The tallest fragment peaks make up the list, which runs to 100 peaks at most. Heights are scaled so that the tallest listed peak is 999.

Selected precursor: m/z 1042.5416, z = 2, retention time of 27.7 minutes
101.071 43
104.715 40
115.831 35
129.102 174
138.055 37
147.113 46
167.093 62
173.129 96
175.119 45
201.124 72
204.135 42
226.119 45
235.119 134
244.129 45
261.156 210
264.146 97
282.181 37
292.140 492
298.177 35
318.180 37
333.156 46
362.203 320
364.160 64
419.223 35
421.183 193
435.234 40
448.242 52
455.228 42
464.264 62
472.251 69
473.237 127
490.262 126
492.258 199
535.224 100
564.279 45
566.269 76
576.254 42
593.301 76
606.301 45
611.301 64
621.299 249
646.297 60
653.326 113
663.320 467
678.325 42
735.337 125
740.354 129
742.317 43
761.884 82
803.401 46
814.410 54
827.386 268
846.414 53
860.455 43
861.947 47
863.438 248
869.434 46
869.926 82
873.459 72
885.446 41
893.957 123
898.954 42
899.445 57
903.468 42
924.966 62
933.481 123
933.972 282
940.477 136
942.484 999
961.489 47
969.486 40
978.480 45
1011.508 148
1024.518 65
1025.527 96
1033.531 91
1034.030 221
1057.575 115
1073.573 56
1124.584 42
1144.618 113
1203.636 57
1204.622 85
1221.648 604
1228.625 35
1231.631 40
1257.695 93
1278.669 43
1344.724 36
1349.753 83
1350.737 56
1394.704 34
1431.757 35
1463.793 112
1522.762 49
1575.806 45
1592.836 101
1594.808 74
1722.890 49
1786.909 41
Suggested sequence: SLPH[Carbamidomethyl]ENKPLALSSYQTNK
Chance of being right: 0.90
Modified residues: carbamidomethylation on H4
Calculated monoisotopic mass: 2083.0698 Da
Mass error: -0.6 ppm
Cleavages seen: 16 of 17
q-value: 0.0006
Precursor neutral mass: 2083.069 Da
Order not shown by the fragments: S1-L2
Assignments: {"101.071": "immonium Q", "129.102": "y1-H2O", "147.113": "y1", "173.129": "a2", "201.124": "b2", "244.129": "y2-NH3", "261.156": "y2", "264.146": "PH[Carbamidomethyl]-CO internal", "282.181": "PLA internal", "292.140": "PH[Carbamidomethyl] internal", "298.177": "b3", "362.203": "y3", "421.183": "PH[Carbamidomethyl]E internal", "464.264": "a4", "472.251": "y4-H2O", "473.237": "y4-NH3", "490.262": "y4", "492.258": "b4", "535.224": "PH[Carbamidomethyl]EN internal", "566.269": "H[Carbamidomethyl]ENK internal", "593.301": "a5", "621.299": "b5", "653.326": "y5", "663.320": "PH[Carbamidomethyl]ENK internal", "735.337": "b6", "740.354": "y6", "827.386": "y7", "846.414": "b7-NH3", "861.947": "b15 2+", "863.438": "b7", "885.446": "y15-NH3 2+", "893.957": "y15 2+", "903.468": "b16-H2O 2+", "933.481": "y16-H2O 2+", "933.972": "y16-NH3 2+", "940.477": "y8", "942.484": "y16 2+", "969.486": "b17 2+", "1011.508": "y9", "1033.531": "p-H2O 2+", "1034.030": "p-NH3 2+", "1073.573": "b9", "1124.584": "y10", "1144.618": "b10", "1203.636": "y11-H2O", "1204.622": "y11-NH3", "1221.648": "y11", "1257.695": "b11", "1344.724": "b12", "1349.753": "y12", "1431.757": "b13", "1463.793": "y13", "1575.806": "y14-NH3", "1592.836": "y14", "1594.808": "b14", "1722.890": "b15", "1786.909": "y15"}

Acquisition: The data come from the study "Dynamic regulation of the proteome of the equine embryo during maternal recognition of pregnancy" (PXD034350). The sample was taken from Equus caballus. Recorded for this sample: material: embryo (conceptus). The digesting enzyme was trypsin. Run on Q Exactive HF, fragmented with HCD.